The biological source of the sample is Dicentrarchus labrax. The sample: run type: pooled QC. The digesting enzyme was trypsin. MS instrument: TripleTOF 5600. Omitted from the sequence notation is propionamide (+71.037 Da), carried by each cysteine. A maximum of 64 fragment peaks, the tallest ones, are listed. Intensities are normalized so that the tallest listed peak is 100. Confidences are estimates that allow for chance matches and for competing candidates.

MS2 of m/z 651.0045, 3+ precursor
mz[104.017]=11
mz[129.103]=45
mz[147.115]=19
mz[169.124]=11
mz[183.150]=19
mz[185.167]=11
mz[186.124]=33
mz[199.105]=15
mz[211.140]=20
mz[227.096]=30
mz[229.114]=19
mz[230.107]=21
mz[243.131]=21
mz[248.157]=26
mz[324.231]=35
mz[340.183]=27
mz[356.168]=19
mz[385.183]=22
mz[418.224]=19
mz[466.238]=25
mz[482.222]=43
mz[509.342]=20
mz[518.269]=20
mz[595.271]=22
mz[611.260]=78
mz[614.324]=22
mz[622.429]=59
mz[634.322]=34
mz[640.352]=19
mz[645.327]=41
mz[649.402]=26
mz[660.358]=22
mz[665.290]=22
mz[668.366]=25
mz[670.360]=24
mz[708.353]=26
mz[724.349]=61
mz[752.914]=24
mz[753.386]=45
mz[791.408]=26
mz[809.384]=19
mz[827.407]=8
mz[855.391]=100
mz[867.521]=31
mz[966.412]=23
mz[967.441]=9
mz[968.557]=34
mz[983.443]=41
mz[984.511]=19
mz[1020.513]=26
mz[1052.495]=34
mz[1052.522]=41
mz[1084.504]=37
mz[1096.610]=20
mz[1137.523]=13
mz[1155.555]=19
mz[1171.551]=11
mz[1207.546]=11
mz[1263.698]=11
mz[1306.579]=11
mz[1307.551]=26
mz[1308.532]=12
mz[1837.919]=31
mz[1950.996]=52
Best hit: IGKPIICATQMLESM(+15.99)TK (98%)
Modifications: oxidation on M15 | Formula: C83H147N21O26S3 | Calculated monoisotopic mass: 1949.9988 Da | Precursor error: -3.7 ppm | Bond coverage: 12 of 16 | Neutral mass: 1949.992 Da
Assigned peaks: 147.115 is y1 +K, 248.157 is y2 +T, 482.222 is y4 +SM(+15.99), 611.260 is y5 +E, 724.349 is y6 +L, 855.391 is y7 +M, 983.443 is y8 +Q, 1084.504 is y9 +T, 1155.555 is y10 +A, 665.290 is y11++ +C, 1837.919 is y16, 509.342 is b5, 622.429 is b6 +I, 867.521 is b8 +CA, 968.557 is b9 +T, 1096.610 is b10 +Q, 614.324 is b11++ +M, 129.103 is y1-H2O, 418.224 is y4-CH4SO, 966.412 is y8-NH3, 1137.523 is y10-H2O, 645.327 is precursor-NH3+++, 1950.996 is precursor, 186.124 is GK internal, 243.131 is LE internal, 670.360 is PIICAT internal